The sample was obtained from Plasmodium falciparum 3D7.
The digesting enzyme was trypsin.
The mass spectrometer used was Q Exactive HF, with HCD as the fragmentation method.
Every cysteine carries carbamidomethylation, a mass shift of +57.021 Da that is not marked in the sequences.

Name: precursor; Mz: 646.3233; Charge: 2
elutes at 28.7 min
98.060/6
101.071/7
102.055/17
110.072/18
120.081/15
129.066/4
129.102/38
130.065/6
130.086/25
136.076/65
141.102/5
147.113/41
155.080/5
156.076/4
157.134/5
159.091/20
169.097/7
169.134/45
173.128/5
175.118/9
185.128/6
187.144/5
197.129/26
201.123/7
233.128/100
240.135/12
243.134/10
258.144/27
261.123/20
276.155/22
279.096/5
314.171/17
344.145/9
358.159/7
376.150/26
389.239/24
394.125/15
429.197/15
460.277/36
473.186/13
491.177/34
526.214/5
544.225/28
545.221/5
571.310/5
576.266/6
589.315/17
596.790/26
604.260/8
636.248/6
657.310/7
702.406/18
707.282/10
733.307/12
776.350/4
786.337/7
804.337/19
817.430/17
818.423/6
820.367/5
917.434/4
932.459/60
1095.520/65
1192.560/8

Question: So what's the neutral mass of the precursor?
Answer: It comes to 1290.632 Da, via (m/z − 1.00728) × 2.

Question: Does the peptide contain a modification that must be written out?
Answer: No modifications to list.

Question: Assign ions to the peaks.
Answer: 147.113 y1 +K, 276.155 y2 +E, 389.239 y3 +L, 460.277 y4 +A, 589.315 y5 +E, 702.406 y6 +L, 817.430 y7 +D, 932.459 y8 +D, 1095.520 y9 +Y, 596.790 y10^2 +P, 197.129 b2 +VP, 129.102 y1-H2O, 130.086 y1-NH3, 258.144 y2-H2O, 571.310 y5-H2O, 169.134 a2, 157.134 int(AL-CO), 185.128 int(AL), 233.128 int(PY-CO), 243.134 int(LE), 261.123 int(PY), 279.096 int(YD), 314.171 int(LEA), 344.145 int(DDL), 358.159 int(DLE), 376.150 int(PYD), 394.125 int(YDD), 429.197 int(DLEA), 473.186 int(DDLE), 491.177 int(PYDD), 604.260 int(PYDDL), 733.307 int(PYDDLE), 102.055 immonium E, 136.076 immonium Y

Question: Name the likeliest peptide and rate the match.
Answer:
#1 VPYDDLEALEK (0.99)